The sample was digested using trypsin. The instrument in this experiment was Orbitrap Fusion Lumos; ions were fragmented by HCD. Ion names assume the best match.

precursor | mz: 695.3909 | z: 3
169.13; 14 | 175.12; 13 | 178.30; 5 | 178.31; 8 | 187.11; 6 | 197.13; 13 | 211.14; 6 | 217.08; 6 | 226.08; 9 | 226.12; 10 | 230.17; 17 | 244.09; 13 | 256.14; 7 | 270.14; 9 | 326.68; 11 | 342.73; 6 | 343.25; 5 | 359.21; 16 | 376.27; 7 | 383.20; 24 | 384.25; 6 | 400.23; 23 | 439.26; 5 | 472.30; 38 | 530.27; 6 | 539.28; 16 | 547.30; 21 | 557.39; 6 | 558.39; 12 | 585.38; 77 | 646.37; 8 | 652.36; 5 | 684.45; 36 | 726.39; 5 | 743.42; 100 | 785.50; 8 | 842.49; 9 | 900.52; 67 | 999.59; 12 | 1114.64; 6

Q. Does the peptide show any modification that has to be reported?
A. Yes, the peptide carries a TMT 6/10/11-plex tag on the N-terminus.

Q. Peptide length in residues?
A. Its length is 16 residues.

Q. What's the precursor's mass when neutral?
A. It comes to 2083.151 Da, via (m/z − 1.00728) × 3.

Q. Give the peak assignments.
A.
- 175.12: y1 +R
- 400.23: y3 +PQ
- 547.30: y4 +F
- 646.37: y5 +V
- 743.42: y6 +P
- 842.49: y7 +V
- 359.21: b1 +[TMT6plex]-E
- 472.30: b2 +L
- 585.38: b3 +I
- 684.45: b4 +V
- 785.50: b5 +T
- 900.52: b6 +D
- 999.59: b7 +V
- 383.20: y3-NH3
- 530.27: y4-NH3
- 726.39: y6-NH3
- 557.39: a3
- 169.13: int. VP-CO
- 197.13: int. VP
- 217.08: int. TD
- 226.08: int. NE-H2O
- 226.12: int. PQ
- 244.09: int. NE
- 230.17: cleaved tag

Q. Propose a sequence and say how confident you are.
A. [TMT6plex]-ELIVTDVNEVPVFPQR 99%

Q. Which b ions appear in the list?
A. b1, b2, b3, b4, b5, b6 and b7.

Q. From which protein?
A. Cadherin-17 (Cdh17, Q9R100), residues 553 to 568.